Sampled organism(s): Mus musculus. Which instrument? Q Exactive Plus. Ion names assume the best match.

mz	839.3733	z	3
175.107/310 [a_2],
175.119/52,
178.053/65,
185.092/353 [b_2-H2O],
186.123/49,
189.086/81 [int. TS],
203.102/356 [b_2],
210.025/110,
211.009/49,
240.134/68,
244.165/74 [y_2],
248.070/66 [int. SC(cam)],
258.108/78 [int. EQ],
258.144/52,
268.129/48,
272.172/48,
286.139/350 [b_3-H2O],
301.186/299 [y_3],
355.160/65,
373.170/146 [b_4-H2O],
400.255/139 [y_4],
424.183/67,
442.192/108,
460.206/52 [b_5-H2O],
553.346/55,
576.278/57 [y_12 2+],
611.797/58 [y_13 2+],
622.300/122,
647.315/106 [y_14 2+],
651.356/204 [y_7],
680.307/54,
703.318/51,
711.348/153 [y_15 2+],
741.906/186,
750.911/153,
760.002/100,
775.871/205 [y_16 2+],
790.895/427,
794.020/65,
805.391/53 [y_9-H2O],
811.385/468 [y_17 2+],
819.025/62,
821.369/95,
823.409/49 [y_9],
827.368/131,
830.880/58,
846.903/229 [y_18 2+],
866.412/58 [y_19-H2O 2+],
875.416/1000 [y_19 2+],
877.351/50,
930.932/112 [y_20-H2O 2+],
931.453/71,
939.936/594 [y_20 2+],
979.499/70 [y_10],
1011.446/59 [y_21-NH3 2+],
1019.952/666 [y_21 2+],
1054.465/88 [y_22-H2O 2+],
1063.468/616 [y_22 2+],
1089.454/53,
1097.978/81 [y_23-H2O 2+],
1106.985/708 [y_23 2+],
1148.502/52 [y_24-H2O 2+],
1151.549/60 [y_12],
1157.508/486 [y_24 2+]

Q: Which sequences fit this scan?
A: TTTSSC(cam)EGAAEQAAGDRGDGGHVGPK (confidence 99%)

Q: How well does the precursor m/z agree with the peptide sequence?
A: The theoretical value, m/z 839.3737, yields a relative error of -0.5 ppm.

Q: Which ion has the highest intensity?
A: At m/z 875.416 the ion is y_19 2+, which denotes the last 19 residues (GAAEQAAGDRGDGGHVGPK), charge 2+.

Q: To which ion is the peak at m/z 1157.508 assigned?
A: Peak m/z 1157.508 -> y_24 2+: the last 24 residues (TSSCEGAAEQAAGDRGDGGHVGPK), charge 2+.

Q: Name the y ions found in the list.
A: y2, y3, y4, y7, y9, y10, y12, y13, y14, y15, y16, y17, y18, y19, y20, y21, y22, y23 and y24.